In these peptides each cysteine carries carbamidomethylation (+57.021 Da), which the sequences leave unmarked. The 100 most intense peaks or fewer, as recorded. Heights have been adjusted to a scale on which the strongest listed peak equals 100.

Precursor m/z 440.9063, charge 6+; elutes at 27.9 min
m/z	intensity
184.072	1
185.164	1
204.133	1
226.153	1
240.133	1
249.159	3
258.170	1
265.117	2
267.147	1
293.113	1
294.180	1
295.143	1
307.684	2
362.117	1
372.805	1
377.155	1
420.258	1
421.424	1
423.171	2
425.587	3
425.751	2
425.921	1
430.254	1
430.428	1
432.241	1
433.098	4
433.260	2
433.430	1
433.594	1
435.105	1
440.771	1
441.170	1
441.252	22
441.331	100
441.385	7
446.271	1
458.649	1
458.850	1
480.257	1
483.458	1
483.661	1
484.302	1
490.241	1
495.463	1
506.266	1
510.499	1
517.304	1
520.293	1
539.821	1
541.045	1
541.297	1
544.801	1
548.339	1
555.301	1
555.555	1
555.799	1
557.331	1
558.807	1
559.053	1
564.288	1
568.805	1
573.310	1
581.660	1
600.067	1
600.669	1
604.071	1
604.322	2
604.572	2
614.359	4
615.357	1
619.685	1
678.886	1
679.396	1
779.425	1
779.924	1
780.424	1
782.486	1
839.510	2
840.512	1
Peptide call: LYEQHLGK[GG]SNNFQKPKPAK[GG]GK
Estimated probability: 0.60
Close rivals: LYEQHLGK[GG]SNNFQKPKPAKGK[GG] (confidence 0.20); anything else (confidence 0.20)
Too few site-determining ions to place the modification firmly.
Measured neutral mass: 2639.394 Da
Peak labels (top candidate):
204.133	y2
446.271	y3
517.304	y4
614.359	y5
307.684	y5++
839.510	y7
420.258	y7++
484.302	y8++
548.339	y9++
678.886	y11++
779.425	y13++
600.669	y14+++
619.685	y15+++
539.821	y9-NH3++
249.159	a2
615.357	y5 isotope
779.924	y13++ isotope
780.424	y13++ 2nd isotope
840.512	y7 isotope

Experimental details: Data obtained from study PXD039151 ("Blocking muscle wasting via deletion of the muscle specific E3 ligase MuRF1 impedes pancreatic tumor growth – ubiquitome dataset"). Biological source: Mus musculus. The study asks whether the muscle-specific E3 ubiquitin ligase MuRF1 is required for muscle wasting caused by pancreatic cancer. Wild-type and MuRF1 knockout mice received orthotopic KPC pancreatic tumor cells or saline (sham), and tibialis anterior muscles were collected over tumor progression. This dataset covers the ubiquitinome, measured on pooled muscle samples per group. Recorded for this sample: material: tibialis anterior muscle (pooled); extract: diGly (K-ε-GG) ubiquitin remnant peptide enrichment. Peptides were produced with trypsin as the protease. Run on Orbitrap Fusion Lumos, fragmented with HCD.